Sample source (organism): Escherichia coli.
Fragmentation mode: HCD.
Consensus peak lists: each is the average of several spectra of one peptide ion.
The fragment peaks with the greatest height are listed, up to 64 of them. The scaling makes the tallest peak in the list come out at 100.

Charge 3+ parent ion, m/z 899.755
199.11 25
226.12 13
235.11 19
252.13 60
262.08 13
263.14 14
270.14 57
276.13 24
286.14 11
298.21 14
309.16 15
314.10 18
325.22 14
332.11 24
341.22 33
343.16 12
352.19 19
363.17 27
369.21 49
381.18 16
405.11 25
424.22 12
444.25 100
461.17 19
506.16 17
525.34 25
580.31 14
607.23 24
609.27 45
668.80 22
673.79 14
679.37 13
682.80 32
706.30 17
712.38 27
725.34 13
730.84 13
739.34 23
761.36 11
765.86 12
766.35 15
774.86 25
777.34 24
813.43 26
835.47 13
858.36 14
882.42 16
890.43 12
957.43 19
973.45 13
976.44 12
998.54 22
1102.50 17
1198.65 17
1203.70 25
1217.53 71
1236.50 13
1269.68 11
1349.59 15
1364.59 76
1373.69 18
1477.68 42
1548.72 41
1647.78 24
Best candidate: KPVNSWTC[Carbamidomethyl]EDFLAVDESFQPTAVG (confidence 0.90)
Elemental formula: C120H177N29O40S | Explained intensity: 66% | Bond coverage: 11 of 23 | Source protein: Acid stress chaperone HdeA (hdeA, P0AES9) | Location: 32-55 | Order taken from the database: K1-V3, N4-W6, D15-Q19, P20-G24
Interpreted peaks:
- 199.11: int(PT)
- 226.12: int(QP)
- 235.11: int(SF)
- 252.13: int(PTA-H2O)
- 262.08: int(TC[Carbamidomethyl])
- 270.14: int(PTA)
- 276.13: int(FQ)
- 286.14: int(AVD)
- 314.10: int(DES-H2O)
- 325.22: b3
- 332.11: int(DES)
- 363.17: int(SFQ)
- 369.21: int(PTAV)
- 405.11: int(C[Carbamidomethyl]ED)
- 444.25: y5
- 506.16: int(TC[Carbamidomethyl]ED)
- 609.27: b10²⁺
- 673.79: b11-H2O²⁺
- 682.80: b11²⁺
- 712.38: b6
- 730.84: b12-NH3²⁺
- 739.34: b12²⁺
- 765.86: b13-H2O²⁺
- 766.35: b13-NH3²⁺
- 774.86: b13²⁺
- 813.43: b7
- 973.45: b8
- 1102.50: b9
- 1217.53: b10
- 1364.59: b11
- 1477.68: b12
- 1548.72: b13
- 1647.78: b14